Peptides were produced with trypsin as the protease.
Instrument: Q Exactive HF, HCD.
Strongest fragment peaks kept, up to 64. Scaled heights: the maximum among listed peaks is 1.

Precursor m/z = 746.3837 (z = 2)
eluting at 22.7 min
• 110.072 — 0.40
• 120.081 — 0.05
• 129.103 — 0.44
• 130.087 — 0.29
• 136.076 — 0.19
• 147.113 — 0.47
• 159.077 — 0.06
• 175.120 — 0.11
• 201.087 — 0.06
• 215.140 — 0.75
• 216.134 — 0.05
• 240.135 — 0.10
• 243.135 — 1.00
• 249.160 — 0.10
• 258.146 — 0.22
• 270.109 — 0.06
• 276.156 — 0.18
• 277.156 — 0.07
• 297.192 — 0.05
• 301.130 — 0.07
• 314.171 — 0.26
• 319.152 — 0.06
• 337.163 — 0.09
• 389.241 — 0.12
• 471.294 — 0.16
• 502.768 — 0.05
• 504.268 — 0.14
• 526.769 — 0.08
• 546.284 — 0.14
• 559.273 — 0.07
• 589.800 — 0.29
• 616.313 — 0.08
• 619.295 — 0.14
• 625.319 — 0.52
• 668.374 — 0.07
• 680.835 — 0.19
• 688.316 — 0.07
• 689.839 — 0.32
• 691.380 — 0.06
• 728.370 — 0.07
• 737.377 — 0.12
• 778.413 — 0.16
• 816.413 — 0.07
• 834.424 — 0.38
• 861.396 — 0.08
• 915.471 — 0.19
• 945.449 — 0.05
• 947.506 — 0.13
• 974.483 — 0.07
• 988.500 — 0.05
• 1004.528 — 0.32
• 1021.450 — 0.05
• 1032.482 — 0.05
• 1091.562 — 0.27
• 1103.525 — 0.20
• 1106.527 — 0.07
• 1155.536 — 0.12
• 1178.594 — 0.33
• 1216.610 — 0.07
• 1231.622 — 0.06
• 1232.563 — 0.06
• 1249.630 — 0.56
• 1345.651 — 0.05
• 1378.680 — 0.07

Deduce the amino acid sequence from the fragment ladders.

The precursor has m/z 746.3837 and charge 2+, which gives a neutral mass of 1490.753 Da.

y series, C-terminal residue first, counted from water plus a proton (19.018):
y1 147.113: +128.095 = K
y2 276.156: +129.043 = E
y3 389.241: +113.085 = L/I
y4 504.268: +115.027 = D
y5 619.295: +115.027 = D
y7 834.424: +215.129 = a gap that fits K + S (order open)
y8 947.506: +113.082 = L/I
y9 1004.528: +57.022 = G
y10 1091.562: +87.034 = S
y11 1178.594: +87.032 = S
y12 1249.630: +71.036 = A
y13 1378.680: +129.050 = E
The whole peptide (MH+) lies 113.08 above the last y ion, matching L/I

From the N-terminus, the b series, with one proton (1.007) as its origin:
b2 243.135: +242.128 = a gap that fits E + L/I, or K + N (order open)
b3 314.171: +71.036 = A
b(n) 988.500: +674.329 = an unresolved gap
b(n) 1103.525: +115.025 = D
b(n) 1216.610: +113.085 = L/I
b(n) 1345.651: +129.041 = E
The whole peptide (MH+ - H2O) lies 128.10 above the last b ion, matching K

These steps get as far as LEASSGL<215.129>DDLEK, leaving the gaps open. I and L are not distinguished.

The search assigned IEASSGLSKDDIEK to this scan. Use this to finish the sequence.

SK weighs 215.127, for the gap of 215.129.
Calculated mass 1490.746 Da; observed 1490.753 Da.

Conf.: confident, 99%
Peak annotations: 243.135 [b2+]; 215.140 [a2+]; 1249.630 [y12+]; 625.319 [y12++]; 147.113 [y1+]; 129.103 [y1-H2O+]; 834.424 [y7+]; 1178.594 [y11+]; 689.839 [y13++]; 1004.528 [y9+]; 589.800 [y11++]; 130.087 [y1-NH3+]; 1091.562 [y10+]; 314.171 [b3+]; 258.146 [y2-H2O+]; 1103.525 [b11+]; 680.835 [y13-H2O++]; 276.156 [y2+]; 619.295 [y5+]; 546.284 [y10++]; 504.268 [y4+]; 947.506 [y8+]; 737.377 [precursor-H2O++]; 389.241 [y3+]; 616.313 [y12-H2O++]; 816.413 [y7-H2O+]; 1378.680 [y13+]; 1216.610 [b12+]; 159.077 [int. AS]; 1231.622 [y12-H2O+]; 201.087 [int. EA]; 988.500 [b10+]; 502.768 [y9++]; 1345.651 [b13+]; 216.134 [int. SK]